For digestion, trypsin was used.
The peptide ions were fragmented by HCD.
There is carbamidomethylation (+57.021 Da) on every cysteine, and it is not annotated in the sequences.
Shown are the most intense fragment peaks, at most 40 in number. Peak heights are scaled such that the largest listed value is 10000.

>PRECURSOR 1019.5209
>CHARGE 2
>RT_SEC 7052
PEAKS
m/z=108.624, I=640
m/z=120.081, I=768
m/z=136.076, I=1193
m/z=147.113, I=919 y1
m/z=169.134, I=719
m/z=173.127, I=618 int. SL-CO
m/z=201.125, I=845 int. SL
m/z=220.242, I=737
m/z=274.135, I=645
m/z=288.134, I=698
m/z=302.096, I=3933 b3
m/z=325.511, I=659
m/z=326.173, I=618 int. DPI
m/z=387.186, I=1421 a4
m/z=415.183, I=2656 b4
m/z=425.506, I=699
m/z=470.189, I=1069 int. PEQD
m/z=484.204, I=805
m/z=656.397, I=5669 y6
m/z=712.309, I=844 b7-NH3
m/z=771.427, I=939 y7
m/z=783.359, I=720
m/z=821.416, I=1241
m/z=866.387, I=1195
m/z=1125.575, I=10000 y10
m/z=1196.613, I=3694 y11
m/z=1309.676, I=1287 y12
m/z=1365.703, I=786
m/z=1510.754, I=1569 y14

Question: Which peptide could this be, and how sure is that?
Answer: ADDLINSLAPEQDPIADLK
Certainty: 99%

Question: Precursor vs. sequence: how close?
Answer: The mass error is +0.3 ppm, as the calculated m/z is 1019.5206.

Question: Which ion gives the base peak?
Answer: m/z 1125.575 is labelled y10, which refers to the last 10 residues (PEQDPIADLK), charge 1+.

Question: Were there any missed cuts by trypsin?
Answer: It has none.

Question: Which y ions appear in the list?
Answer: y1, y6, y7, y10, y11, y12 and y14.